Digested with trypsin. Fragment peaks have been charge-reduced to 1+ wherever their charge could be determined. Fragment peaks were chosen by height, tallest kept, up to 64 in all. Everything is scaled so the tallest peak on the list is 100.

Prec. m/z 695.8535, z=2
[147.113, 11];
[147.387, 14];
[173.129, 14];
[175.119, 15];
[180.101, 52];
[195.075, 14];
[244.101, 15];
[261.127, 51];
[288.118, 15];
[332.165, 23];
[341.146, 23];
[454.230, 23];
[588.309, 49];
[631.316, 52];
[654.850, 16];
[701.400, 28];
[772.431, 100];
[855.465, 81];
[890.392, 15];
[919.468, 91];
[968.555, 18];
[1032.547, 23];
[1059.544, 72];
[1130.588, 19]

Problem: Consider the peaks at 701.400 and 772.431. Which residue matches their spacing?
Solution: The distance between the peaks is 71.031, which fits the residue mass of alanine (A), 71.037.

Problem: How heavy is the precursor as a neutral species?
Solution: Evaluating 2 × (m/z − 1.00728) gives 1389.692 Da.

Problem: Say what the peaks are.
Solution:
175.119  y1 +R
588.309  y5
701.400  y6 +L
772.431  y7 +A
919.468  y8 +M(+15.99)
1032.547  y9 +L
288.118  b3 +ETG
855.465  y8-CH4SO
968.555  y9-CH4SO
341.146  b4-H2O
454.230  b5-H2O
261.127  internal LM(+15.99)
332.165  internal ALM(+15.99)

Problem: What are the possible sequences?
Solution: ETGALM(+15.99)ALNGLER
Reliability: 99%
Other candidates: none found

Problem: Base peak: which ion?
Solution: You are looking at y7 at m/z 772.431, which corresponds to the last 7 residues (ALNGLER), charge 1+.

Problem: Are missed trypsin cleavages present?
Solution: Count: 0.